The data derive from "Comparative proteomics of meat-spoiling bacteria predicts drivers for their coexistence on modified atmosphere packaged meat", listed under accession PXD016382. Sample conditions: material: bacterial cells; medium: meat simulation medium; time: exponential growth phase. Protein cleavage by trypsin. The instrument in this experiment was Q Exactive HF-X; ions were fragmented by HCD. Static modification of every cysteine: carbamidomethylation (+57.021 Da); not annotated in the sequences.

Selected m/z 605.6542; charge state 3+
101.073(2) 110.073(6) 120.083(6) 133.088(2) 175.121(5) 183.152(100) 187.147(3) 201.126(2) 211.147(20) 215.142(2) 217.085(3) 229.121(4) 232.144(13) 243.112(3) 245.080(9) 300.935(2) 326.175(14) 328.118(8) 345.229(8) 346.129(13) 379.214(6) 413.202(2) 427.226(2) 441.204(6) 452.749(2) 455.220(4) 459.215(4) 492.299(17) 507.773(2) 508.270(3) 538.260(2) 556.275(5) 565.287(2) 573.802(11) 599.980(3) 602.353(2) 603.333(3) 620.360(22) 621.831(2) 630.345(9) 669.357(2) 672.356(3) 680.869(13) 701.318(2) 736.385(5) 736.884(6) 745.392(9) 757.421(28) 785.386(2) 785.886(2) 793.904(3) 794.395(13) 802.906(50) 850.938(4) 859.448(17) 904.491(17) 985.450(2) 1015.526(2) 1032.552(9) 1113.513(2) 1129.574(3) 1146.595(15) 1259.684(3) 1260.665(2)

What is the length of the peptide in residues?
15 residues in total.

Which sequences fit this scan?
PIDETLNQFHQFLGR (firm, 99%)

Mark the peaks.
* 175.121 = y1
* 232.144 = y2
* 345.229 = y3
* 492.299 = y4
* 620.360 = y5
* 757.421 = y6
* 379.214 = y6^2
* 904.491 = y7
* 452.749 = y7^2
* 1032.552 = y8
* 1146.595 = y9
* 573.802 = y9^2
* 1259.684 = y10
* 630.345 = y10^2
* 680.869 = y11^2
* 745.392 = y12^2
* 802.906 = y13^2
* 859.448 = y14^2
* 211.147 = b2
* 326.175 = b3
* 455.220 = b4
* 669.357 = b6
* 603.333 = y5-17
* 1015.526 = y8-17
* 508.270 = y8-17^2
* 1129.574 = y9-17
* 565.287 = y9-17^2
* 621.831 = y10-17^2
* 672.356 = y11-17^2
* 736.385 = y12-18^2
* 736.884 = y12-17^2
* 793.904 = y13-18^2
* 794.395 = y13-17^2
* 850.938 = y14-17^2
* 538.260 = b5-18
* 183.152 = a2
* 427.226 = a4
* 599.980 = parent-17^3
* 187.147 = int. TL-28
* 201.126 = int. ID-28
* 215.142 = int. TL
* 217.085 = int. DE-28
* 229.121 = int. ID
* 243.112 = int. NQ
* 245.080 = int. DE
* 328.118 = int. DET-18
* 346.129 = int. DET
* 413.202 = int. QFH
* 459.215 = int. IDET
* 101.073 = Q immonium
* 110.073 = H immonium
* 120.083 = F immonium

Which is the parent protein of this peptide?
Glycine--tRNA ligase beta subunit (glyS, A0A1D2LCX4, Brochothrix thermosphacta), residues 519 to 533.

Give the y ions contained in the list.
y1, y2, y3, y4, y5, y6, y7, y8, y9, y10, y11, y12, y13 and y14.

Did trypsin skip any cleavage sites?
No.

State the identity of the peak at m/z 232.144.
The ion y2 gives the peak at m/z 232.144; it corresponds to the last 2 residues (GR), charge 1+.